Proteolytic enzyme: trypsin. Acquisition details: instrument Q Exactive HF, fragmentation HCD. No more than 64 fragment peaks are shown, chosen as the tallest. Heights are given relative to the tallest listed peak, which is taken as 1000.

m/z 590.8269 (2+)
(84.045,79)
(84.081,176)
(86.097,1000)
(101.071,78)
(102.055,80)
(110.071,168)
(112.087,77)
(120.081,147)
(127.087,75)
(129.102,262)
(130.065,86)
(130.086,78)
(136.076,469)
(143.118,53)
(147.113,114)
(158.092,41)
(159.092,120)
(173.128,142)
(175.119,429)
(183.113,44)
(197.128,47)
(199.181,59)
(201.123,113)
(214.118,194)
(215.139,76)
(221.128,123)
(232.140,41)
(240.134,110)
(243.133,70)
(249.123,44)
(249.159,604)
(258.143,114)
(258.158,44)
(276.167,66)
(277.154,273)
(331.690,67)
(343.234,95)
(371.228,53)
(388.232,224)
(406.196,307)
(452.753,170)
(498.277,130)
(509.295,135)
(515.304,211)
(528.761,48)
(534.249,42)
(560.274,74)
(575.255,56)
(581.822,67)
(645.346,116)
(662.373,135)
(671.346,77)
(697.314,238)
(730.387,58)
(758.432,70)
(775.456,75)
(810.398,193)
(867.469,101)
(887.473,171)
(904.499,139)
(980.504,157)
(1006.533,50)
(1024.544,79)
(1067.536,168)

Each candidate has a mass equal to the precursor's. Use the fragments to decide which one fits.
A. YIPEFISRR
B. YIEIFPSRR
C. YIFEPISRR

YIEIFPSRR, choice B. b and y ion matches: 6 for A, 13 for B and 6 for C.

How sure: firm
Interpreted peaks:
- 84.045: imm. E-H2O
- 86.097: imm. L/I
- 102.055: imm. E
- 112.087: imm. R-NH3
- 120.081: imm. F
- 136.076: imm. Y
- 158.092: y1-NH3+
- 175.119: y1+
- 215.139: int. IE-CO
- 243.133: int. IE
- 249.159: a2+
- 258.158: y4++
- 277.154: b2+
- 331.690: y5++
- 388.232: y6++
- 406.196: b3+
- 452.753: y7++
- 498.277: y4-NH3+
- 509.295: y8++
- 515.304: y4+
- 581.822: precursor-H2O++
- 645.346: y5-NH3+
- 662.373: y5+
- 758.432: y6-NH3+
- 775.456: y6+
- 887.473: y7-NH3+
- 904.499: y7+
- 1006.533: b8+
Further peaks fit a co-eluting peptide: ISGLIYEETR (2+, m/z 590.81): b2+ 201.123, b3+ 258.143, y2+ 276.167, b4+ 371.228, y4+ 534.249, y5+ 697.314, y6+ 810.398, y8+ 980.504, y9+ 1067.536